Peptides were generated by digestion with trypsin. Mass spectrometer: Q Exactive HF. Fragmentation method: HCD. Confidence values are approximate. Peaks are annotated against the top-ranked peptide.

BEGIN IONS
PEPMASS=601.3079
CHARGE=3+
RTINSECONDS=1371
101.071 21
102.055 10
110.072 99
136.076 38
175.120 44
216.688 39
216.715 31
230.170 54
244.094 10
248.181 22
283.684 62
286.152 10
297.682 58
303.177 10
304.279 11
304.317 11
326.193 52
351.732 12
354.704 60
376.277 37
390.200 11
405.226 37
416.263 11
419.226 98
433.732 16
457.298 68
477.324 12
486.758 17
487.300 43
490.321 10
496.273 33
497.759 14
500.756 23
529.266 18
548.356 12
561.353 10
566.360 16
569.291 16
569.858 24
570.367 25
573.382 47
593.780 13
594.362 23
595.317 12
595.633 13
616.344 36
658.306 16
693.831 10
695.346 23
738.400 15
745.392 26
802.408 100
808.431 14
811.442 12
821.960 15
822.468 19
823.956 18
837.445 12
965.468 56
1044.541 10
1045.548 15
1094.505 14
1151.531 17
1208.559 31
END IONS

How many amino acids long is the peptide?
15 residues long.

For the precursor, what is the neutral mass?
1800.902 Da, i.e. (m/z − 1.00728) × 3.

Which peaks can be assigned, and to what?
101.071 [immonium Q] | 102.055 [immonium E] | 110.072 [immonium H] | 136.076 [immonium Y] | 175.120 [y1] | 230.170 [cleaved tag] | 244.094 [int GGE] | 286.152 [y2-NH3] | 297.682 [b4^2] | 303.177 [y2] | 326.193 [b5^2] | 354.704 [b6^2] | 416.263 [y3] | 419.226 [b7^2] | 457.298 [b3] | 487.300 [y4] | 500.756 [b8^2] | 529.266 [b9^2] | 566.360 [a4] | 594.362 [b4] | 595.633 [parent-NH3^3] | 616.344 [y5] | 658.306 [b11^2] | 693.831 [b12^2] | 745.392 [y6] | 802.408 [y7] | 837.445 [b7] | 965.468 [y8] | 1094.505 [y9] | 1151.531 [y10] | 1208.559 [y11]

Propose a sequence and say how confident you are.
(tmt)-IGGHGGEYGEEALQR
P(correct): 99%
Close rivals: none